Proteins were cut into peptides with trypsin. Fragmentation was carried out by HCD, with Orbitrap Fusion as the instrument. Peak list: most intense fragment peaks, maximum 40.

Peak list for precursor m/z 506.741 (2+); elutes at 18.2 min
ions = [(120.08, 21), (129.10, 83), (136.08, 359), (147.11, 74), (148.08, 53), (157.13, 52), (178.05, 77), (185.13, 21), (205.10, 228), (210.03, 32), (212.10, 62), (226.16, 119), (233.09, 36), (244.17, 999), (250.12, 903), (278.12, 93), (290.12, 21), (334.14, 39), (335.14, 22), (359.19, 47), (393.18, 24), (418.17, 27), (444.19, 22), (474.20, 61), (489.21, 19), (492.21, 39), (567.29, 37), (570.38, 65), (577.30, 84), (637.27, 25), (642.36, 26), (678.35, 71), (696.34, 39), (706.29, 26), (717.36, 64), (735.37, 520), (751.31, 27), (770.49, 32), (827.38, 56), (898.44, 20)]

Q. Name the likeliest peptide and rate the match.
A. [Carbamidomethyl]-GYGTAFDPK (strong, 85%)

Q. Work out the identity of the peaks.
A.
mz,ion
120.08,imm. F
129.10,y1-H2O
136.08,imm. Y
147.11,y1
226.16,y2-H2O
244.17,y2
250.12,a2
278.12,b2
334.14,int. AFD
335.14,b3
359.19,y3
393.18,int. YGTA
418.17,b4-H2O
489.21,b5-H2O
577.30,y5
678.35,y6
717.36,y7-H2O
735.37,y7
751.31,b7-H2O
898.44,y8